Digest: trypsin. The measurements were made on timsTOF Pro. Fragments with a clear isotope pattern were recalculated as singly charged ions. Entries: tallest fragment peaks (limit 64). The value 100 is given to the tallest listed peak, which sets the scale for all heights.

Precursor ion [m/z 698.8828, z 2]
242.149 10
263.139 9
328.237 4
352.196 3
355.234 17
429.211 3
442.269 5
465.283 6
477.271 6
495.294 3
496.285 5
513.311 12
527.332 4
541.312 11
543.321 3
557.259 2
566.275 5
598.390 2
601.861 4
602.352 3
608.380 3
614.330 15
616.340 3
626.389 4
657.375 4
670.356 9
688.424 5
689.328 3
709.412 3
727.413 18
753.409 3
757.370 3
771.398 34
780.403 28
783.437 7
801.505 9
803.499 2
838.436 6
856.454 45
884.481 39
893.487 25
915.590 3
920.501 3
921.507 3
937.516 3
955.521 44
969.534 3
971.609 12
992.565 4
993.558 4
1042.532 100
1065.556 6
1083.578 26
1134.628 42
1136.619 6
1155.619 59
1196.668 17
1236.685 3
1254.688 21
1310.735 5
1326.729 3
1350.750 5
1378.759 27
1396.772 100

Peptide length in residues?
The peptide is 11 residues long.

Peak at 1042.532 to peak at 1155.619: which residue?
The separation is 113.087, consistent with leucine or isoleucine (L/I) at residue mass 113.084.

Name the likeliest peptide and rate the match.
AAVLWELHK(hib)PF, highly likely

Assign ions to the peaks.
1042.532 y7, 1155.619 y8, 856.454 y6, 1134.628 b9, 1254.688 y9, 727.413 y5, 355.234 b4, 614.330 y4, 541.312 b5, 242.149 b3, 263.139 y2, 670.356 b6, 783.437 b7, 477.271 y3, 465.283 internal LHK(hib), 838.436 y6-18, 566.275 internal WELH, 352.196 internal HK(hib), 616.340 b10(2+), 920.501 b8, 1236.685 y9-18, 429.211 internal LWE

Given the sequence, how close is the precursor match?
By calculation the m/z is 698.8848, which means an error of -2.9 ppm.

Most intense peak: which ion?
m/z 1042.532 is y7: the last 7 residues (WELHKPF), charge 1+.